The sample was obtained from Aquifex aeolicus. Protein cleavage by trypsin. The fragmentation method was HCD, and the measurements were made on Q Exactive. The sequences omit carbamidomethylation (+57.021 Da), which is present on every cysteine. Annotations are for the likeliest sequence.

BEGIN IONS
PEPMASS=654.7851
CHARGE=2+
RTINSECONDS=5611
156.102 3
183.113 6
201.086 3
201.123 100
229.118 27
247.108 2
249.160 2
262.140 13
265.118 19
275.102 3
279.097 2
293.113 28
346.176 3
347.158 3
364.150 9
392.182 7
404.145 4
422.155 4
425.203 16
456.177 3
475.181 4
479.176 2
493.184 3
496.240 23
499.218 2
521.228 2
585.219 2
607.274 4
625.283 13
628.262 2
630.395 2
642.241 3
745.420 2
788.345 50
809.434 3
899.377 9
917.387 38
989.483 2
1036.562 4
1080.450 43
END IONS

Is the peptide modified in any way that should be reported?
Nope.

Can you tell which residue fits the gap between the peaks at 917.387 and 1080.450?
gap=163.063; residue=tyrosine (Y); residue mass=163.063

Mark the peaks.
y2 at 262.140, y3 at 425.203, y4 at 496.240, y5 at 625.283, y6 at 788.345, y7 at 917.387, y8 at 1080.450, b2 at 229.118, b3 at 392.182, b4 at 521.228, y5-H2O at 607.274, y7-H2O at 899.377, a2 at 201.123, internal EA at 201.086, internal YE-CO at 265.118, internal YE-H2O at 275.102, internal YD at 279.097, internal YE at 293.113, internal YEA at 364.150, internal EYE-H2O at 404.145, internal EYE at 422.155, internal YEY at 456.177, internal EAYD at 479.176, internal YEYE at 585.219

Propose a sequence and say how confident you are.
DLYEYEAYDK
Match confidence: secure, 99%
Other candidates: none

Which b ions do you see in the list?
b2, b3 and b4.

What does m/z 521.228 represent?
The peak at m/z 521.228 comes from b4, that is, the first 4 residues (DLYE), charge 1+.

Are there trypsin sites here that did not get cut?
No site was missed.